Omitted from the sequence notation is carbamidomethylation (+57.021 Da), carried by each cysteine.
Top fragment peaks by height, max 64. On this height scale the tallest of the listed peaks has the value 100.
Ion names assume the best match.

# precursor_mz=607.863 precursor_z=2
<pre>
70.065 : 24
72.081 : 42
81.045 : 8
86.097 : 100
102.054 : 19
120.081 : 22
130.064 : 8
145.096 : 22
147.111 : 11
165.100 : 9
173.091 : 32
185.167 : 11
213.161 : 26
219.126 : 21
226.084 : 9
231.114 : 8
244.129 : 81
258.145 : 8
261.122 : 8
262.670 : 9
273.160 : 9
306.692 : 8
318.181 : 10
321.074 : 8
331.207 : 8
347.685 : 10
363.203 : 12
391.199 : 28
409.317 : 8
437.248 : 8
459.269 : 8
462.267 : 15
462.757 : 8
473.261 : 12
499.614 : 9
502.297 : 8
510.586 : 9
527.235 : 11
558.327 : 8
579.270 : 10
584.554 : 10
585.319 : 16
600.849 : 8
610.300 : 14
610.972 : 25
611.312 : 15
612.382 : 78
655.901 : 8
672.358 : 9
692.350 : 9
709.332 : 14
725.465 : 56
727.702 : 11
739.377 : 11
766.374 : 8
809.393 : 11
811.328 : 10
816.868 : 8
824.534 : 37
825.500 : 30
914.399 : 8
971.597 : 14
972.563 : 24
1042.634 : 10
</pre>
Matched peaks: 612.382 (y5), 306.692 (y5++), 725.465 (y6), 824.534 (y7), 971.597 (y8), 1042.634 (y9), 173.091 (b2), 244.129 (b3), 391.199 (b4), 145.096 (a2), 363.203 (a4), 213.161 (internal VL), 318.181 (internal AFV), 70.065 (imm(P)), 72.081 (imm(V)), 86.097 (imm(L/I)), 120.081 (imm(F))
Candidates:
* TAAFVLPLLNR (confidence 0.99)
Chemical formula: C57H95N15O14; Intensity explained: 54%; Bond coverage: 5 of 10; Order taken from the database: T1-A2, P7-R11

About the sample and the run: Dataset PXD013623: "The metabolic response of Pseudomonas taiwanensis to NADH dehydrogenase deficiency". Species of origin: Pseudomonas taiwanensis. The study tests whether the three respiratory-chain NADH dehydrogenases of the obligate aerobe Pseudomonas taiwanensis are essential, and how knocking out their genes affects physiology and metabolism. Proteomes of wild type and knockout strains were sampled at early, mid and late exponential growth. The sample: strain: VLB120; material: cells. The proteins had been digested by trypsin. Instrument: 6550 iFunnel Q-TOF LC/MS.